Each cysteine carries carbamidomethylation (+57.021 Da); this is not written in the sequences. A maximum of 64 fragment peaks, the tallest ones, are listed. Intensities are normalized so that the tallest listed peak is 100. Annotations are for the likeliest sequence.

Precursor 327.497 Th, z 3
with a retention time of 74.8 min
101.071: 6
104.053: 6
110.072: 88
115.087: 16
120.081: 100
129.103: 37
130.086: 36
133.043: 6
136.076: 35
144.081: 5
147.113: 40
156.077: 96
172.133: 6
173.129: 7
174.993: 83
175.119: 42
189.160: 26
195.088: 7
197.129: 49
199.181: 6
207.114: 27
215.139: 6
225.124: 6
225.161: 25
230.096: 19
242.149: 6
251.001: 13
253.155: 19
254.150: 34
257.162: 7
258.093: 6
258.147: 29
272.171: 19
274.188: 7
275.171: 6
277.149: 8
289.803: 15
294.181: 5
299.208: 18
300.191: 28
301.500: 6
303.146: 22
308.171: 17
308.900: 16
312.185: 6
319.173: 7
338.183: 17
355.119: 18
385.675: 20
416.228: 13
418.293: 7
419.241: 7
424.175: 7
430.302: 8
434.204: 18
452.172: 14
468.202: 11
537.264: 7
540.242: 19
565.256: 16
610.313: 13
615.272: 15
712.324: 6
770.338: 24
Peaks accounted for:
| m/z | ion |
|---|---|
| 156.077 | y1+ |
| 303.146 | y2+ |
| 416.228 | y3+ |
| 277.149 | y4++ |
| 610.313 | y5+ |
| 770.338 | y6+ |
| 385.675 | y6++ |
| 434.204 | y7++ |
| 289.803 | y7+++ |
| 565.256 | b5+ |
| 537.264 | a5+ |
| 308.171 | int(GHL) |
| 355.119 | int(CGH) |
| 452.172 | int(PCGH) |
| 468.202 | int(CGHL) |
| 712.324 | int(PCGHLF) |
| 110.072 | imm(H) |
| 120.081 | imm(F) |
| 133.043 | imm(C(cam)) |
First choice: LPCGHLFH (98%)
Bond coverage: 7 of 7 | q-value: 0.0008 | Neutral mass: 979.469 Da

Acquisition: Sample conditions: organism: Gallus gallus; fraction: high-pH fraction 7. The proteins underwent trypsin digestion. Instrument: Q Exactive; fragmentation: HCD.